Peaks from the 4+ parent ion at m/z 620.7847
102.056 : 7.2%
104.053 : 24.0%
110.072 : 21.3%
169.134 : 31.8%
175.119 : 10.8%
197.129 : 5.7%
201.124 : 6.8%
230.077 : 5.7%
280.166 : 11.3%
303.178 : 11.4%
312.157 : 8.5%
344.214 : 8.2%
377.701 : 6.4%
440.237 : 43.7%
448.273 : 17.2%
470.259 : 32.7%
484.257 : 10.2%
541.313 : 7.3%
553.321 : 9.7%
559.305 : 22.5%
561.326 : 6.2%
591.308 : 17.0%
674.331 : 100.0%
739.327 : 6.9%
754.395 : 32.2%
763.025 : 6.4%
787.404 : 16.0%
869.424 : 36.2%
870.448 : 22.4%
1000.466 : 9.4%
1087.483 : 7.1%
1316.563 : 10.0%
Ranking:
1. (tmt)-NSQDIT(ph)PVDNSMDSNIHQR (confidence 0.99)
Calculated mass: 2479.1002 Da
Bond coverage: 11 of 18
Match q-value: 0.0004
Protein match: Neogenin (Neo1, P97798)
Taxon: Mus musculus
Precursor neutral mass: 2479.110 Da
Residues whose order the peaks leave open: S2-Q3, I5-V8, D9-S11, S14-N15
Fragment annotation:
y1 175.119
y2 303.178
y3 440.237
y4 553.321
y6 754.395
y6++ 377.701
y7 869.424
y8 1000.466
y11 1316.563
b1 344.214
b3 559.305
b4 674.331
b6-H3PO4 870.448
int PV-CO 169.134
int PV 197.129
int DN 230.077
int PVD 312.157
imm(M) 104.053
imm(H) 110.072

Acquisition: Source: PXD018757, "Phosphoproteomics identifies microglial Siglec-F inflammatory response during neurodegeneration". Sample source (organism): Mus musculus. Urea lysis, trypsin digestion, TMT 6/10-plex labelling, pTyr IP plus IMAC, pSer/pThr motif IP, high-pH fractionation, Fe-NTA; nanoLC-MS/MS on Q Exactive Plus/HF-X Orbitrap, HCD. Sample details: method: TMT labelled, phosphopeptide enrichment, LC-MS/MS. Digestion protease: trypsin. Spectra were acquired by HCD fragmentation.